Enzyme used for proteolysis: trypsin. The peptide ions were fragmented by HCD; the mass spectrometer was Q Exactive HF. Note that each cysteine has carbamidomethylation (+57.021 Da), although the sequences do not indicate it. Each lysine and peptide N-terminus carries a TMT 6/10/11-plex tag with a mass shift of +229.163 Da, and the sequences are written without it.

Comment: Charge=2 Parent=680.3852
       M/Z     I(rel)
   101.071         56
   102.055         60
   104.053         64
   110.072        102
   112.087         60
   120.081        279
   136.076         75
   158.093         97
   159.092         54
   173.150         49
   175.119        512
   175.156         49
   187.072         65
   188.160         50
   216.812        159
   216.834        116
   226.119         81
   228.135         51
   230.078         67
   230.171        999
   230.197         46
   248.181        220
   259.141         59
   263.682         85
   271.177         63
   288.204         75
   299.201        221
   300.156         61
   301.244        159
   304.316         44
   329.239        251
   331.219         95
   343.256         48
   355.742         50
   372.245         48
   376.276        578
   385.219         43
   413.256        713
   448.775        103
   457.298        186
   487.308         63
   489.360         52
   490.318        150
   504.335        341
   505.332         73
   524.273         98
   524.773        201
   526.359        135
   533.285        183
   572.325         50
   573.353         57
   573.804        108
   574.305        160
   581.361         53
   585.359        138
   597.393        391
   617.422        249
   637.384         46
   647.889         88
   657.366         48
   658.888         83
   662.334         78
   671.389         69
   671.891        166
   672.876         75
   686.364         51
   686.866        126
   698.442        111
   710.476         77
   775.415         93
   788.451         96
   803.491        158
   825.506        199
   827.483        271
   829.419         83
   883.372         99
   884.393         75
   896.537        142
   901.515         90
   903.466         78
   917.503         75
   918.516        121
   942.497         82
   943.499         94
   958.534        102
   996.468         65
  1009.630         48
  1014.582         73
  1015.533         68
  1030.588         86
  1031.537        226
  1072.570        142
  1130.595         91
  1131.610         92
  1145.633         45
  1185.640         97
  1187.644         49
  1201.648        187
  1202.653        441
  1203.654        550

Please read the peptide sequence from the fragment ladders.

The uncharged mass of the precursor at m/z 680.3852 (2+) is 1358.756 Da.

Stepping through the y ions from the C-terminus, beginning from water plus a proton (19.018):
y1 175.119: +156.101 = R
y2 288.204: +113.085 = L/I
y4 533.285: +245.081 = a gap, perhaps M + N
y5 662.334: +129.049 = E
y6 775.415: +113.081 = L/I
y7 903.466: +128.051 = Q
y8 1031.537: +128.071 = Q
Gap between the last y ion and the whole peptide (MH+): 328.23 = V with the terminal +229.16

b series, read from the N-terminus, starting from a proton (1.007):
b1 329.239: +328.232 = V with the terminal +229.16
b2 457.298: +128.059 = Q
b3 585.359: +128.061 = Q
b4 698.442: +113.083 = L/I
b5 827.483: +129.041 = E
b6 958.534: +131.051 = M
b7 1072.570: +114.036 = N
b8 1185.640: +113.070 = L/I
Beyond the last b ion, up to the whole peptide (MH+, less water): 156.11 = R

We match the spectrum to VQQLEMNLR, calculated mass 1358.754 Da. The ladders do not distinguish L from I.

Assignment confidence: 99%
What each peak is: 175.12 = y(1)+; 288.20 = y(2)+; 533.29 = y(4)+; 662.33 = y(5)+; 775.42 = y(6)+; 903.47 = y(7)+; 1031.54 = y(8)+; 329.24 = b(1)+; 457.30 = b(2)+; 585.36 = b(3)+; 698.44 = b(4)+; 827.48 = b(5)+; 958.53 = b(6)+; 1072.57 = b(7)+; 1185.64 = b(8)+; 158.09 = y(1)-NH3+; 271.18 = y(2)-NH3+; 385.22 = y(3)-NH3+; 301.24 = a(1)+; 671.39 = precursor-H2O++; 101.07 = Q immonium; 102.06 = E immonium; 104.05 = M immonium; 112.09 = R-NH3 immonium; 230.17 = intact tag